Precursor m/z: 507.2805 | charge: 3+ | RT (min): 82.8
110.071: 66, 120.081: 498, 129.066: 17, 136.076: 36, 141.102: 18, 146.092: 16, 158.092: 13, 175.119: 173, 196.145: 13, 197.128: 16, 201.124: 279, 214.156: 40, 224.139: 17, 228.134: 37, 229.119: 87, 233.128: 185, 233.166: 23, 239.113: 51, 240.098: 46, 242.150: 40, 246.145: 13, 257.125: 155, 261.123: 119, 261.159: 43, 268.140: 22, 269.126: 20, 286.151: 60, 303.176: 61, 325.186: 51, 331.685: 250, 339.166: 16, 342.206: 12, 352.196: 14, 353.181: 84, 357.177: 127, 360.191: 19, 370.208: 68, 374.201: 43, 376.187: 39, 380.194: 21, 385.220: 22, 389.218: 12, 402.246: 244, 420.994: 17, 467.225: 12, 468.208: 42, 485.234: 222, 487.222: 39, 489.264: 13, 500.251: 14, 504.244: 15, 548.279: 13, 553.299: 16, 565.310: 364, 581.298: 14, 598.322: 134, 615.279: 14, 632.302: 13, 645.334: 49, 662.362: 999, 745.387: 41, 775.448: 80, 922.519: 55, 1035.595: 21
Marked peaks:
y1: 175.119
y2: 303.176
y3: 402.246
y4: 565.310
y5: 662.362
y5^2: 331.685
y6: 775.448
y7: 922.519
y8: 1035.595
b2: 229.119
b3: 357.177
b4: 485.234
b5: 598.322
b6: 745.387
y1-NH3: 158.092
y2-NH3: 286.151
y3-NH3: 385.220
y4-NH3: 548.279
y5-NH3: 645.334
b3-H2O: 339.166
b4-H2O: 467.225
b4-NH3: 468.208
b5-NH3: 581.298
a2: 201.124
int LQ-CO: 214.156
int VQ: 228.134
int PY-CO: 233.128
int IF-CO: 233.166
int LQ: 242.150
int QQ: 257.125
int PY: 261.123
int IF: 261.159
int PYV: 360.191
int LQQ: 370.208
int QIF: 389.218
imm. F: 120.081
imm. Y: 136.076
Putative IDs:
- DLQQIFLPYVQR | 99%
Modified residues: none | Chemical formula: C71H110N18O19 | Theoretical neutral mass: 1518.8195 Da | Precursor mass error: +0.1 ppm | Matched intensity: 87% | Cleavages seen: 10 of 11 | Taxon: Dreissena polymorpha | Precursor neutral mass: 1518.820 Da

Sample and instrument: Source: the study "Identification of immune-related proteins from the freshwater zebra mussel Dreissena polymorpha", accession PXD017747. The sample under study is from Dreissena polymorpha. The sample was digested using trypsin. Instrument = Q Exactive HF.